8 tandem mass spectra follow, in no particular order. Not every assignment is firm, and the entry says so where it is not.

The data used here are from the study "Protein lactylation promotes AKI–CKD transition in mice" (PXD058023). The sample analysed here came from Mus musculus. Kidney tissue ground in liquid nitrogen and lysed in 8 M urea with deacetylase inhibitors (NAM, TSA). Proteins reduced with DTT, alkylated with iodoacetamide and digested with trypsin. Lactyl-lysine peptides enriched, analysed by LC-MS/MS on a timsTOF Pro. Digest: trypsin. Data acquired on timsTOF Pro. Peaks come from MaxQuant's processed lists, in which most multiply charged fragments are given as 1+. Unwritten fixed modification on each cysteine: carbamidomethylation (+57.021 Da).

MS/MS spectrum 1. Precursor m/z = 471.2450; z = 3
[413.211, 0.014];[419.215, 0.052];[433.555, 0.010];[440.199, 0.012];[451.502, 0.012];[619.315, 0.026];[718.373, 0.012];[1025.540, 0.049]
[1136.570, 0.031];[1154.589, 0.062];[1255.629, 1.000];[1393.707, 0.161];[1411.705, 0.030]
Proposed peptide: GVTEAHVDQK[hydroxyisobutyryl]NK
Assignment confidence: 40%
Runners-up: something else (confidence 60%)
Ion assignments: {"y5": 718.37, "y8 +AHV": 1025.54, "y9 +E": 1154.59, "y10 +T": 1255.63, "y10+++": 419.22, "y9-H2O": 1136.57, "y10-H2O++": 619.32}

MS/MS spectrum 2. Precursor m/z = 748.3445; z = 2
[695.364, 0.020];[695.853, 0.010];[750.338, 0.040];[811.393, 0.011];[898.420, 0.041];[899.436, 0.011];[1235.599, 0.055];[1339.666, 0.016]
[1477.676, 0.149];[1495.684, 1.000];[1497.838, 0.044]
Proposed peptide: EMHK[Lactyl]SGYLSSER
Assignment confidence: 35%
Runners-up: something else (confidence 65%)
Ion assignments: {"y7": 811.39, "y8 +S": 898.42, "y10 +HK[Lactyl]": 1235.60, "parent": 1495.68}

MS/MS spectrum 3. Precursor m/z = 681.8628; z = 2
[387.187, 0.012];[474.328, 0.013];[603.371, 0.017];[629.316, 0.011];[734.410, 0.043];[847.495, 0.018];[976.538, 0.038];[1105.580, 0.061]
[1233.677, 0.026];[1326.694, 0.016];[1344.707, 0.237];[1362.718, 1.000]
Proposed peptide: EKEELMEK[hydroxyisobutyryl]LK
Assignment confidence: 85%
Runners-up: something else (confidence 15%)
Modifications: hydroxyisobutyrylation on K8
Elemental formula: C59H103N13O21S
Theoretical neutral mass: 1361.7112 Da
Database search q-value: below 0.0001
Source protein: Moesin (Msn, P26041)
Protein's organism: Mus musculus
Ion assignments: {"y3 +K[hydroxyisobutyryl]LK": 474.33, "y4 +E": 603.37, "y5 +M": 734.41, "y6 +L": 847.50, "y7 +E": 976.54, "y8 +E": 1105.58, "y9 +K": 1233.68, "b3 +EKE": 387.19, "b5 +EL": 629.32, "parent": 1362.72}

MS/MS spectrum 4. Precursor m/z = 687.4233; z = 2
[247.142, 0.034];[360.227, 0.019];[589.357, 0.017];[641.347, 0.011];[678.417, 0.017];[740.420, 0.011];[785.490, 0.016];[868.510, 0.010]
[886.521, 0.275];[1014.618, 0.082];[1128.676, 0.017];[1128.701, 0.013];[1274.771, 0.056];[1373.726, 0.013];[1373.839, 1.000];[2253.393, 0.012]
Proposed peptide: VFIKPSIK[hydroxyisobutyryl]EVK
Assignment confidence: 85%
Runners-up: something else (confidence 15%)
Modifications: hydroxyisobutyrylation on K8
Elemental formula: C66H112N14O17
Theoretical neutral mass: 1372.8330 Da
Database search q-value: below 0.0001
Source protein: Flavin-containing monooxygenase 1 (Fmo1, P50285)
Protein's organism: Mus musculus
Ion assignments: {"y4": 589.36, "y7 +PSI": 886.52, "y8 +K": 1014.62, "y10 +FI": 1274.77, "b2 +VF": 247.14, "b3 +I": 360.23, "b7": 785.49, "b9 +K[hydroxyisobutyryl]E": 1128.68, "y7-H2O": 868.51, "parent-H2O++": 678.42, "parent": 1373.84, "int. PSIK[hydroxyisobutyryl]E": 641.35, "int. PSIK[hydroxyisobutyryl]EV": 740.42}

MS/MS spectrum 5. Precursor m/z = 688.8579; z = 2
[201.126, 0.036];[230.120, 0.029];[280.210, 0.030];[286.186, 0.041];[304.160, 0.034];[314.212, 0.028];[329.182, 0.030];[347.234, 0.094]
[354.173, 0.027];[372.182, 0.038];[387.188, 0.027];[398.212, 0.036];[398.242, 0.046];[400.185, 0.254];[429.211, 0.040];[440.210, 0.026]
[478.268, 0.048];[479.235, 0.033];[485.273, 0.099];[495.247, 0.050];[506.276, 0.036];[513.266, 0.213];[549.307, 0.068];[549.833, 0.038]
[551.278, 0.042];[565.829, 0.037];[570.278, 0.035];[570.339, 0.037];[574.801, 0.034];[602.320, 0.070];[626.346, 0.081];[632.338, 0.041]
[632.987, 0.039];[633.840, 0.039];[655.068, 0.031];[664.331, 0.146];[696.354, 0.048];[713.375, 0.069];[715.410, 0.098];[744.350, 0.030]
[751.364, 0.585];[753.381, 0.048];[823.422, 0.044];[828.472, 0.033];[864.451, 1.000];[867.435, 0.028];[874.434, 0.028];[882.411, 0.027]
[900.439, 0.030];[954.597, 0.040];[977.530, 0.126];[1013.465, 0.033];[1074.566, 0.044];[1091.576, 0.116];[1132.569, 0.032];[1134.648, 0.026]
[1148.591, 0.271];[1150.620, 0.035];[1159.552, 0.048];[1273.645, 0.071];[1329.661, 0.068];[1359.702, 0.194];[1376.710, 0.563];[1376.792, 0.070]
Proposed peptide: DIGNIISDAMK[Lactyl]K
Assignment confidence: 80%
Runners-up: DIGNIISDAMKK[Lactyl] (confidence 10%)
The fragments leave the site open.
Source protein: 60 kDa heat shock protein, mitochondrial (Hspd1, P63038)
Protein's organism: Mus musculus
Ion assignments (best match): {"y2 +K[Lactyl]K": 347.23, "y3 +M": 478.27, "y4 +A": 549.31, "y5 +D": 664.33, "y6 +S": 751.36, "y7 +I": 864.45, "y8 +I": 977.53, "y9 +N": 1091.58, "y10 +G": 1148.59, "y10++": 574.80, "b4": 400.19, "b5 +I": 513.27, "b6 +I": 626.35, "b7 +S": 713.38, "b5-H2O": 495.25, "b7-NH3": 696.35, "b9-NH3": 882.41, "b10-NH3": 1013.47, "a2": 201.13, "a5": 485.27, "parent": 1376.71, "int. ISDA": 387.19, "int. IGNI": 398.24}

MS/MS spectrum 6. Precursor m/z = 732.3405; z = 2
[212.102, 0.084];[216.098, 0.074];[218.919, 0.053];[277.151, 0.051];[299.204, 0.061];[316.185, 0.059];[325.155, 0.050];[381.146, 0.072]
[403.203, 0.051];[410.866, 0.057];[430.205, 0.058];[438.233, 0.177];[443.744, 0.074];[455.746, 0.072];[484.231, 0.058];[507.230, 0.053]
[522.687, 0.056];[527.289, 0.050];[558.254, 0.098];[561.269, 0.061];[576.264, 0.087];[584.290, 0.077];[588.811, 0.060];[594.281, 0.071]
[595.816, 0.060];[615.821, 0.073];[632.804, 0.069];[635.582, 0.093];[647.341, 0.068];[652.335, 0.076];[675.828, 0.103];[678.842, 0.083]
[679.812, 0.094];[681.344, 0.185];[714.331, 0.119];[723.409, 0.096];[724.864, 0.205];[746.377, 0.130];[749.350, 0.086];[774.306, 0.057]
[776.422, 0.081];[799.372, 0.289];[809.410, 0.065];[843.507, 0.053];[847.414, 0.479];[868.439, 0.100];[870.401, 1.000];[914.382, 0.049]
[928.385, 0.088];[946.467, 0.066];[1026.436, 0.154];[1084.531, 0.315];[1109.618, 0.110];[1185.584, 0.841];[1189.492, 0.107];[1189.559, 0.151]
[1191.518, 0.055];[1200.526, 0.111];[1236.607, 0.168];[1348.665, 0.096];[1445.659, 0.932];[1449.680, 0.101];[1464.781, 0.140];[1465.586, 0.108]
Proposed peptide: DYTK[hydroxyisobutyryl]AM[Oxidation]DVYQK
Assignment confidence: 90%
Modifications: hydroxyisobutyrylation on K4 and oxidation on M6
Elemental formula: C64H98N14O23S
Theoretical neutral mass: 1462.6650 Da
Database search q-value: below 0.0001
Source protein: Stress-induced-phosphoprotein 1 (Stip1, Q60864)
Protein's organism: Mus musculus
Ion assignments: {"y3 +YQK": 438.23, "y5 +DV": 652.34, "y6 +M[Oxidation]": 799.37, "y7 +A": 870.40, "y8 +K[hydroxyisobutyryl]": 1084.53, "y9 +T": 1185.58, "y10 +Y": 1348.67, "b4": 594.28, "b8": 1026.44, "b9 +Y": 1189.49, "y9-H2O++": 584.29, "b4-H2O": 576.26}

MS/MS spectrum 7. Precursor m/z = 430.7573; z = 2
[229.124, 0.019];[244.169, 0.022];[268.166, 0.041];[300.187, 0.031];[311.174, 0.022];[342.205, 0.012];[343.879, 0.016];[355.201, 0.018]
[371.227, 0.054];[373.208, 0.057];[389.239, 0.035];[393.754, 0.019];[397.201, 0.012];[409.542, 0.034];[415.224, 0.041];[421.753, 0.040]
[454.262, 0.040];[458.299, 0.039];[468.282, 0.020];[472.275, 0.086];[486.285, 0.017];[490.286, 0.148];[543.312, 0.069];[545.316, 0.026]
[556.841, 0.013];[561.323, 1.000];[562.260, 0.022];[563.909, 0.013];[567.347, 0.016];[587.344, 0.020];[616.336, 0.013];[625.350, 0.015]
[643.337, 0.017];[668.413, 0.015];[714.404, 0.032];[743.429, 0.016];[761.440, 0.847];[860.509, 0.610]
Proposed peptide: VK[Lactyl]ATLEK
Assignment confidence: 75%
Runners-up: something else (confidence 25%)
Ion assignments: {"y3 +LEK": 389.24, "y4 +T": 490.29, "y5 +A": 561.32, "y6 +K[Lactyl]": 761.44, "b2 +VK[Lactyl]": 300.19, "b3 +A": 371.23, "b4 +T": 472.28, "b6 +LE": 714.40, "y5-H2O": 543.31, "y6-H2O": 743.43, "b4-H2O": 454.26, "b5-H2O": 567.35, "parent-H2O++": 421.75, "parent": 860.51, "int. K[Lactyl]AT": 373.21}

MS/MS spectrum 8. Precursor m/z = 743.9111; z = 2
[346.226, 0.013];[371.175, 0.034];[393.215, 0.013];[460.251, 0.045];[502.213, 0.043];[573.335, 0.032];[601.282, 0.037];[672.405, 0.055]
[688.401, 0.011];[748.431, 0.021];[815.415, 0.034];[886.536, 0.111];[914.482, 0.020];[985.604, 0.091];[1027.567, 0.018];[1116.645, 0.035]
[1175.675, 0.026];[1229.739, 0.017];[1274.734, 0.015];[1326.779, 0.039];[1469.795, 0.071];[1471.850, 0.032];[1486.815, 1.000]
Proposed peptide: CPLMVK[hydroxyisobutyryl]VLDAVR
Assignment confidence: 90%
Modifications: hydroxyisobutyrylation on K6
Elemental formula: C65H115N17O18S2
Theoretical neutral mass: 1485.8047 Da
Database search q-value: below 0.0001
Ion assignments: {"y4": 460.25, "y5 +L": 573.34, "y6 +V": 672.41, "y7 +K[hydroxyisobutyryl]": 886.54, "y8 +V": 985.60, "y9 +M": 1116.65, "y10 +L": 1229.74, "y11 +P": 1326.78, "b3 +CPL": 371.18, "b4 +M": 502.21, "b5 +V": 601.28, "b6 +K[hydroxyisobutyryl]": 815.42, "b7 +V": 914.48, "b8 +L": 1027.57, "parent": 1486.82}